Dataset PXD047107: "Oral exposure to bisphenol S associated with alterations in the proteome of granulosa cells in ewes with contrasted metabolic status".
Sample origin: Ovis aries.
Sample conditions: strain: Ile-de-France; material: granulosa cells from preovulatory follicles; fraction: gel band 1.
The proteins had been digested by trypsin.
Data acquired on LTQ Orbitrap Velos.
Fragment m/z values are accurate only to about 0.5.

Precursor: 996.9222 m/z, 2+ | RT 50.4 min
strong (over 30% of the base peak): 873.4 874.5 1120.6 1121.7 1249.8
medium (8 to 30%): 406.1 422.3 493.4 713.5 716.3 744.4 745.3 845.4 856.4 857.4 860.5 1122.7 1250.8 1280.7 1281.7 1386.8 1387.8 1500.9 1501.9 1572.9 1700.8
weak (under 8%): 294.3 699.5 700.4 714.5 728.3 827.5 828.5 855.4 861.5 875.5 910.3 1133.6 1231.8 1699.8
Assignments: y10 (1120.6), b7 (873.4), y10 isotope (1121.7), b7 isotope (874.5), y11 (1249.8), y12 (1386.8), b6 (744.4), y7 (713.5), b7-NH3 (856.4), a7 (845.4), y12 isotope (1387.8), y11 isotope (1250.8), y13 (1500.9), y13 isotope (1501.9), b10 (1280.7), y8 (860.5), y5 or b4 (493.4), y4 (422.3), a6 (716.3), b10 isotope (1281.7), b3 (406.1), b6 isotope (745.3), b15 (1699.8), y11-H2O (1231.8), y8 isotope (861.5), b7-H2O (855.4), y7 isotope (714.5), y2 (294.3), y16 2+ (910.3), b9 (1133.6)
Call: C[+71.0371]AC[+57.0215]SNHEPYFGYAGAFK
Estimated probability: 90%
Mods: propionamide on C1 and carbamidomethylation on C3
Chemical formula: C89H121N23O26S2
Calculated monoisotopic mass: 1991.8295 Da
Precursor error: +0.2 ppm
Intensity explained: 87%
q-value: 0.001
Residues the ladder does not order: A2-C3, P8-Y9, G11-A13, G14-A15, F16-K17